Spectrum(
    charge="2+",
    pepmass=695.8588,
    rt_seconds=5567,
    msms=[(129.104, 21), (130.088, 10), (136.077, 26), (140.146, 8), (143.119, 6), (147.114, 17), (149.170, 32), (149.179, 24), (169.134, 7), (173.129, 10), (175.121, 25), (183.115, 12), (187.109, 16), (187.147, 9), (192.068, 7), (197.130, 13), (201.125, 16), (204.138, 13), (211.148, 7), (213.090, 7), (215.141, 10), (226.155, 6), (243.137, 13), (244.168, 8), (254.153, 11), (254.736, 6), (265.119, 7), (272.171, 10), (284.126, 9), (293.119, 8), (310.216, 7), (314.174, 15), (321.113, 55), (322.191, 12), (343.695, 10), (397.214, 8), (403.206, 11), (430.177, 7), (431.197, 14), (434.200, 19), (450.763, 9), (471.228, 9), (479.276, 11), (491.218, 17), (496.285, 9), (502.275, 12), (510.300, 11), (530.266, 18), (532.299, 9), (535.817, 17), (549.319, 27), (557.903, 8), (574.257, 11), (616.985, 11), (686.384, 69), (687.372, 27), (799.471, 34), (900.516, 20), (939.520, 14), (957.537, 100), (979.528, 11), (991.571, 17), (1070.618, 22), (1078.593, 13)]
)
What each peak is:
| m/z | ion |
|---|---|
| 175.121 | y1 |
| 322.191 | y2 |
| 549.319 | y4 |
| 686.384 | y5 |
| 343.695 | y5++ |
| 799.471 | y6 |
| 900.516 | y7 |
| 450.763 | y7++ |
| 957.537 | y8 |
| 479.276 | y8++ |
| 1070.618 | y9 |
| 535.817 | y9++ |
| 192.068 | b1 |
| 321.113 | b2 |
| 434.200 | b3 |
| 491.218 | b4 |
| 532.299 | y4-NH3 |
| 939.520 | y8-H2O |
| 574.257 | b5-H2O |
| 293.119 | a2 |
| 187.147 | internal TI-CO |
| 197.130 | internal TI-H2O |
| 215.141 | internal TI |
| 243.137 | internal EL |
| 136.077 | Y immonium |
First choice: (+27.99)-YELGTIHNLFR 0.90
Elemental formula: C64H95N17O18 | Mass error: -0.8 ppm | Explained intensity: 55% | Cleavages seen: 9 of 10

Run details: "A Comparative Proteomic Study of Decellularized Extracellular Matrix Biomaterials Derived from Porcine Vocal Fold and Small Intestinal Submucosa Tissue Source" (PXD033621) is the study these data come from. The biological source of the sample is Sus scrofa. The sample: material: small intestinal submucosa; treatment: decellularized (commercial). The enzyme used for digestion was trypsin. Mass spectrometer: Orbitrap Fusion.